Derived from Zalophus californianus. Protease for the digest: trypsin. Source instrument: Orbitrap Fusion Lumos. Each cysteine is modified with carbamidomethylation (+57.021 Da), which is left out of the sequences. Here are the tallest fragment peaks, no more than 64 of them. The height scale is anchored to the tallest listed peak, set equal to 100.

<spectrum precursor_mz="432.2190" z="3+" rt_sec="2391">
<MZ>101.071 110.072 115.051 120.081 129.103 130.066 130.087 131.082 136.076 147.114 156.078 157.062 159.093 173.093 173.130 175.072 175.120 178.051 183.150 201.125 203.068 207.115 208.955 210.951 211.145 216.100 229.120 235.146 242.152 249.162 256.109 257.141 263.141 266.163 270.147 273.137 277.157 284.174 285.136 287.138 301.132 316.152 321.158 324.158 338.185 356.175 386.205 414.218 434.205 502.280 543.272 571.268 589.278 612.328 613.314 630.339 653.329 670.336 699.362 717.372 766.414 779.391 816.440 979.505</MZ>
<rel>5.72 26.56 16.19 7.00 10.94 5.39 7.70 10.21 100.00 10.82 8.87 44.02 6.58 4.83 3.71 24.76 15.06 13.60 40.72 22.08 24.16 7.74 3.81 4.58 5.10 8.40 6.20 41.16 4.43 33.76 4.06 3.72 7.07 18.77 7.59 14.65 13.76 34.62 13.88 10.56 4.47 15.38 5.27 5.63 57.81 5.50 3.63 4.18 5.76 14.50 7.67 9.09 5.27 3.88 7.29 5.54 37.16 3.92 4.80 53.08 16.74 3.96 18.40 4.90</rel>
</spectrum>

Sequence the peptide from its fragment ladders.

The precursor has m/z 432.2190 and charge 3+, which gives a neutral mass of 1293.635 Da.

The y ladder begins at 19.018 (water plus a proton) and is read from the C-terminus:
y1 147.114: +128.096 = K
y2 284.174: +137.060 = H
y4 502.280: +218.106 = maybe A + F; order not shown
y5 630.339: +128.059 = Q
y6 717.372: +87.033 = S
y7 816.440: +99.068 = V
y8 979.505: +163.065 = Y
Last y ion to whole peptide (MH+): 315.14 = maybe E + W; order not shown

b ions: N-terminus first, starting mass one proton (1.007):
b2 203.068: +202.061 = maybe A + M, or D + S; order not shown
b3 316.152: +113.084 = L/I

Reading, N- to C-terminus: [gap 202.061]LYVSQ[gap 218.106]HK (unresolved stretches are given as masses). Any L could be I.

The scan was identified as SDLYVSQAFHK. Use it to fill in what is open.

SD accounts for the 202.061 gap (calc. 202.059).
AF accounts for the 218.106 gap (calc. 218.106).
The whole peptide comes to 1293.635 Da, against 1293.635 measured.

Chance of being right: 0.99
Assignments:
y1 147.114
y2 284.174
y4 502.280
y5 630.339
y6 717.372
y7 816.440
y8 979.505
b2 203.068
b3 316.152
y1-H2O 129.103
y1-NH3 130.087
y2-H2O 266.163
y3-NH3 414.218
y5-NH3 613.314
y6-H2O 699.362
a2 175.072
internal SQA 287.138
internal AFH 356.175
internal VSQA 386.205
internal SQAF 434.205
imm Q 101.071
imm H 110.072
imm F 120.081
imm Y 136.076